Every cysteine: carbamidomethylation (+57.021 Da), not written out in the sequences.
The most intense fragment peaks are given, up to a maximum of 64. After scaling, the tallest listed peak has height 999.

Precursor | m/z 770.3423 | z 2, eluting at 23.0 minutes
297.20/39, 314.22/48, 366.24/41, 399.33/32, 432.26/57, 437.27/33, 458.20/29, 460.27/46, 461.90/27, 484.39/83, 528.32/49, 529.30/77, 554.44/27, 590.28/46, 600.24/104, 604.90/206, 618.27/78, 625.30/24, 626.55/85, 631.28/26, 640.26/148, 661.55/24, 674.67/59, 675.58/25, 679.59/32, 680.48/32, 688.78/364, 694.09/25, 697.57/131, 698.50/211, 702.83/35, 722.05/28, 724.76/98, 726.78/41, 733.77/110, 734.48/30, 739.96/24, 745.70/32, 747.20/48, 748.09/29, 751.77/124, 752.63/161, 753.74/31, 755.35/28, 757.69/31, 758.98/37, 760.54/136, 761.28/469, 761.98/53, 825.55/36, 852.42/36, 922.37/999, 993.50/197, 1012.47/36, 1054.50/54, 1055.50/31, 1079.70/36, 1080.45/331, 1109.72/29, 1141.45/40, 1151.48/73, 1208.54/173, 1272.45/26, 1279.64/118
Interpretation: YPAGASAPHCEMSR(+6) - 0.99
Modifications: a heavy SILAC label on R14; Theoretical neutral mass: 1538.6702 Da; Matched intensity: 63%; Protein match: Tapasin (Tapbp, Q9R233); Taxon: Mus musculus; Measured neutral mass: 1538.670 Da
Interpreted peaks:
297.20/39 "?", 314.22/48 "b3-H2O", 366.24/41 "?", 399.33/32 "y3", 432.26/57 "a5", 437.27/33 "?", 458.20/29 "?", 460.27/46 "b5", 461.90/27 "?", 484.39/83 "?", 528.32/49 "y4", 529.30/77 "b6-H2O", 554.44/27 "?", 590.28/46 "a7", 600.24/104 "b7-H2O", 604.90/206 "y11++", 618.27/78 "b7", 625.30/24 "?", 626.55/85 "?", 631.28/26 "?", 640.26/148 "y12++", 661.55/24 "?", 674.67/59 "?", 675.58/25 "?", 679.59/32 "?", 680.48/32 "?", 688.78/364 "y13++", 694.09/25 "?", 697.57/131 "?", 698.50/211 "?", 702.83/35 "?", 722.05/28 "?", 724.76/98 "?", 726.78/41 "?", 733.77/110 "?", 734.48/30 "?", 739.96/24 "?", 745.70/32 "?", 747.20/48 "?", 748.09/29 "?", 751.77/124 "?", 752.63/161 "?", 753.74/31 "?", 755.35/28 "?", 757.69/31 "?", 758.98/37 "?", 760.54/136 "?", 761.28/469 "parent-H2O++", 761.98/53 "?", 825.55/36 "?", 852.42/36 "b9", 922.37/999 "y7", 993.50/197 "y8", 1012.47/36 "b10", 1054.50/54 "?", 1055.50/31 "?", 1079.70/36 "?", 1080.45/331 "y9", 1109.72/29 "?", 1141.45/40 "b11", 1151.48/73 "y10", 1208.54/173 "y11", 1272.45/26 "b12", 1279.64/118 "y12"

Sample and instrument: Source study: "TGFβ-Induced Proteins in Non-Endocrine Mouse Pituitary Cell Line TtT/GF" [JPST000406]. The analysed material came from Mus musculus. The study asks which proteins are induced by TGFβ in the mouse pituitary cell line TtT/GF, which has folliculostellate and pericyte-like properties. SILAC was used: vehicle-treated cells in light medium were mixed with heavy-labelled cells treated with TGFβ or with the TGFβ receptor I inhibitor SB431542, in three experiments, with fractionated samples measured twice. Conditions of this sample: strain: TtT/GF; material: cultured cells; silac mix: vehicle (light) and SB431542 TGFβ receptor I inhibitor (heavy); fraction: fraction 15. Peptides were generated by digestion with trypsin. The experiment used LTQ Orbitrap as its mass spectrometer. Fragment masses are of low resolution, good to about 0.5 m/z.